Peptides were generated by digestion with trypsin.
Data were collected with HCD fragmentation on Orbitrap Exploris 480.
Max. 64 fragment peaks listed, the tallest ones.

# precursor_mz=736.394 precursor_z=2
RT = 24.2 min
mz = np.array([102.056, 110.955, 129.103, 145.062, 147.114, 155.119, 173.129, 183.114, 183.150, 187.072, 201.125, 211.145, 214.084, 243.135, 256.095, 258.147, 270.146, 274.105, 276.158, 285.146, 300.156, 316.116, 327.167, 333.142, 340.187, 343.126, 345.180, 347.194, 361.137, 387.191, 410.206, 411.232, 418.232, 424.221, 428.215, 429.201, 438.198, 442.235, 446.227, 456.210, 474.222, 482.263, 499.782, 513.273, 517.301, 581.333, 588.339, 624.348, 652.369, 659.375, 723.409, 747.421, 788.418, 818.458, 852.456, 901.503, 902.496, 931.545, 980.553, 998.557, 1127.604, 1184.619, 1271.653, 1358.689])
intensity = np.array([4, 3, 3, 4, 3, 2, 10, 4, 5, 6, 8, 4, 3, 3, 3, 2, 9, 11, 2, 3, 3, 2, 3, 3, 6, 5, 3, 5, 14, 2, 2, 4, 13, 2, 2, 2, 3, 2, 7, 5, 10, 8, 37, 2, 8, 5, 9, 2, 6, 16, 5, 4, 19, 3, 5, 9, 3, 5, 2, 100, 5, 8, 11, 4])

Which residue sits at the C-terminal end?
K = lysine.

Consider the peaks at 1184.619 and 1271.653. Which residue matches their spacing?
The residue matching the gap of 87.034 is serine (S), residue mass 87.032.

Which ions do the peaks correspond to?
102.056: E immonium
129.103: y1-H2O
145.062: internal SG
147.114: y1
173.129: a2
183.114: b2-H2O
183.150: internal PL-CO
187.072: internal GE
201.125: b2
211.145: internal PL
243.135: internal LE
256.095: internal SGE-H2O
258.147: y2-H2O
270.146: b3-H2O
274.105: internal SGE
276.158: y2
327.167: b4-H2O
340.187: internal EPL
345.180: b4
347.194: y3
361.137: internal SSGE
418.232: y4
446.227: a5
456.210: b5-H2O
474.222: b5
482.263: internal PLEAA
499.782: y10^2
517.301: y5
581.333: internal PLEAAV
588.339: y6
659.375: y7
788.418: y8
901.503: y9
980.553: y10-H2O
998.557: y10
1127.604: y11
1184.619: y12
1271.653: y13
1358.689: y14

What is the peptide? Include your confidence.
LSSGEPLEAAVAAEK, probability 0.99

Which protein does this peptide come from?
Periplasmic chaperone PpiD (C3Y92_03140, A0A4P6HMG5, Solidesulfovibrio carbinolicus), residues 408 to 422.